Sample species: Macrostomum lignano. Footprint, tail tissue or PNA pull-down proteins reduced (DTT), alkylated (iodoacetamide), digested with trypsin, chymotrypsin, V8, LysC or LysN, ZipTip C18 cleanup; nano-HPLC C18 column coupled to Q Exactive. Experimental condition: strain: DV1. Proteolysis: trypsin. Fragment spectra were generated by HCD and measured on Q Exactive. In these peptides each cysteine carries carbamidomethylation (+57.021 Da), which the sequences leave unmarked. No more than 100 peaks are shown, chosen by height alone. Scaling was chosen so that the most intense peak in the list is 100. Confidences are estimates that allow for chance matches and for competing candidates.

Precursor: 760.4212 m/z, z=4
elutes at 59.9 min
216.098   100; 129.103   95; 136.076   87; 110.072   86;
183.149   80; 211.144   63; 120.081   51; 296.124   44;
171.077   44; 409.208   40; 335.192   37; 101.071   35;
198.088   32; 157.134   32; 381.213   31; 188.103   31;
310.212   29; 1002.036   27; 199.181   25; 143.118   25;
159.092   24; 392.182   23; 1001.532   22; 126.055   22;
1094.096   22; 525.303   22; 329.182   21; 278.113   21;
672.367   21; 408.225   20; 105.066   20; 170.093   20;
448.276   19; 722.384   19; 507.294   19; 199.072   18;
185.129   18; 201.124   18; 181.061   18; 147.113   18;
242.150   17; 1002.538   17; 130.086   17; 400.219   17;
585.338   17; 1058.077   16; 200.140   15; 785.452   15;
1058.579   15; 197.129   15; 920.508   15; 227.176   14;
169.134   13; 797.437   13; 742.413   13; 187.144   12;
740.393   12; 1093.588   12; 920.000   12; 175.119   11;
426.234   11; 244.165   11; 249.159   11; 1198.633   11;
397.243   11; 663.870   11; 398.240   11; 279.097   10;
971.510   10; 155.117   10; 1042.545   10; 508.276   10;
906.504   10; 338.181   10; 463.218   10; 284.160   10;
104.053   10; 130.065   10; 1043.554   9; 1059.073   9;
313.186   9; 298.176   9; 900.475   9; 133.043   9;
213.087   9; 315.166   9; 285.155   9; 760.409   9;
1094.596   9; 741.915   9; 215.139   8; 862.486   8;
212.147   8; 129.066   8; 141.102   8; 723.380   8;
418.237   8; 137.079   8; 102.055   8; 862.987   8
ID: QSPLVSQLALYDIQGVKGVAADLSHISTK [secure]
Modifications: none; Elemental formula: C135H224N36O43; Monoisotopic mass: 3037.6448 Da; Error: +3.6 ppm; Intensity explained: 78%; Cleavages seen: 22 of 28; Precursor neutral mass: 3037.656 Da; Order not shown by the fragments: Q1-S2, P3-L4, S6-Q7, I13-Q14, G15-V16, S27-T28
Assignments: 101.07: a1, 110.07: immonium H, 129.10: y1-H2O, 130.09: y1-NH3, 136.08: immonium Y, 137.08: immonium Y M+1, 147.11: y1, 157.13: LA-CO internal, 159.09: y3-H2O^2, 183.15: PL-CO internal, 185.13: LA internal, 188.10: a2, 198.09: b2-H2O, 199.07: b2-NH3, 201.12: LS internal, 211.14: PL internal, 212.15: PL internal M+1, 216.10: b2, 242.15: QL internal, 279.10: YD internal, 284.16: y5-H2O^2, 285.16: a3, 296.12: b3-NH3, 298.18: SPL internal, 310.21: PLV internal, 313.19: QLA internal, 315.17: VSQ internal, 329.18: SQL internal, 335.19: y3, 338.18: LSH internal, 381.21: y11^3, 392.18: LYD internal, 397.24: SPLV internal, 398.24: a4, 400.22: y12^3, 408.23: b4-H2O, 409.21: b4-NH3, 426.23: b4, 448.28: y4, 463.22: ALYD internal, 507.29: b5-H2O, 508.28: b5-NH3, 525.30: b5, 585.34: y5, 663.87: y13^2, 672.37: y6, 722.38: b7-H2O, 740.39: b7, 741.92: y15^2, 742.41: y15^2 M+1, 785.45: y7, 797.44: y16-NH3^2, 862.49: y17^2, 862.99: y17^2 M+1, 900.48: y8, 906.50: b9-H2O, 920.00: y18^2, 920.51: y18^2 M+1, 971.51: y9, 1001.53: y19^2, 1002.04: y19^2 M+1, 1002.54: y19^2 M+2, 1042.55: y10, 1043.55: y10 M+1, 1058.08: y20^2, 1058.58: y20^2 M+1, 1059.07: y20^2 M+2, 1093.59: y21^2, 1094.10: y21^2 M+1, 1094.60: y21^2 M+2, 1198.63: y12